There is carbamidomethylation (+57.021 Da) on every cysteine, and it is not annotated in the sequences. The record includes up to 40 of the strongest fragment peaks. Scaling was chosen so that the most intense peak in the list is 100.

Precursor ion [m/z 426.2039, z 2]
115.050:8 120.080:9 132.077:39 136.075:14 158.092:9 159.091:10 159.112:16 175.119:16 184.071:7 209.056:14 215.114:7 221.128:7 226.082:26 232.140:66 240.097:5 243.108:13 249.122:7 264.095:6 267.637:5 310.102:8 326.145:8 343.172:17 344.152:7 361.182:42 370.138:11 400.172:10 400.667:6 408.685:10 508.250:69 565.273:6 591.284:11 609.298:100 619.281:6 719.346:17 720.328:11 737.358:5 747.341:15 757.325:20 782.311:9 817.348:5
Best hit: NQTFEGR
Reliability: 0.99
Mods: none; Intensity explained: 66%; Bonds covered: 6 of 6; Neutral mass: 850.393 Da
Ions assigned:
120.080: immonium F
158.092: y1-NH3
175.119: y1
215.114: a2
221.128: int. TF-CO
226.082: b2-NH3
232.140: y2
243.108: b2
249.122: int. TF
326.145: b3-H2O
343.172: y3-H2O
344.152: b3
361.182: y3
508.250: y4
591.284: y5-H2O
609.298: y5
719.346: y6-H2O
720.328: y6-NH3
737.358: y6

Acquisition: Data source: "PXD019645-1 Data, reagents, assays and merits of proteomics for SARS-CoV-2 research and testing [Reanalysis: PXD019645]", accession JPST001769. The peptides result from digestion with trypsin. Measured on Orbitrap Fusion Lumos.